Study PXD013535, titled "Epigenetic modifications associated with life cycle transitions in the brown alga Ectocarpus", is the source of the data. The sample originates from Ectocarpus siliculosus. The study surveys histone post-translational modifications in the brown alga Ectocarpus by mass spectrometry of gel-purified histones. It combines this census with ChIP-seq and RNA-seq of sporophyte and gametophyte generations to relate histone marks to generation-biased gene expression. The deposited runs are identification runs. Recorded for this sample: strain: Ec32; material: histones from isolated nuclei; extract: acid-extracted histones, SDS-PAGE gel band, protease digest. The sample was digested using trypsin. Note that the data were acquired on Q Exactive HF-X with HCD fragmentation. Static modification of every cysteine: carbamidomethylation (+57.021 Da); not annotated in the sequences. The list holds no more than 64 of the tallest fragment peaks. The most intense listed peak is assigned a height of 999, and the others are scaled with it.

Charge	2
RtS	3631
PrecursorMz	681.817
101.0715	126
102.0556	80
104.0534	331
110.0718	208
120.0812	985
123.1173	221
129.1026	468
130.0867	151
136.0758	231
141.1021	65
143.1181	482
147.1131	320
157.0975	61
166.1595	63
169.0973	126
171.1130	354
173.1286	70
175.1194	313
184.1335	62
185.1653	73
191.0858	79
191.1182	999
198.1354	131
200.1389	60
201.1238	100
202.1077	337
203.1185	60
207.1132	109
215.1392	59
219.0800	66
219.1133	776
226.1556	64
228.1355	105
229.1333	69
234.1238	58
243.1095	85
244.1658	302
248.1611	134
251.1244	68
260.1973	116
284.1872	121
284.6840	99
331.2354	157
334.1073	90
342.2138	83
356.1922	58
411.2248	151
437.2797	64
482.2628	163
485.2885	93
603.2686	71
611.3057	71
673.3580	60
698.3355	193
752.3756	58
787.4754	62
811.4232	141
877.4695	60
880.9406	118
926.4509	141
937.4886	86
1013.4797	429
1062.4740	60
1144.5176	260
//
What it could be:
1. AFMSDLSEAYTK [almost certain]
Mods: none
Calculated monoisotopic mass: 1361.6173 Da
Matched intensity: 56%
Backbone bonds with an ion: 10 of 11
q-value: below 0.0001
Observed mass: 1361.619 Da
Residues the ladder does not order: A1-F2
Peak annotations:
- a2, 191.1182
- Imm-F, 120.0812
- b2, 219.1133
- y1-H2O, 129.1026
- y9, 1013.4797
- Imm-M, 104.0534
- y1, 147.1131
- y10, 1144.5176
- Imm-Y, 136.0758
- y6, 698.3355
- y4, 482.2628
- y3, 411.2248
- y1-NH3, 130.0867
- y7, 811.4232
- y8, 926.4509
- y2, 248.1611
- internal LS, 201.1238
- internal MSD, 334.1073
- Imm-E, 102.0556
- internal MS-CO, 191.0858
- y5, 611.3057
- internal LS-CO, 173.1286
- internal MS, 219.0800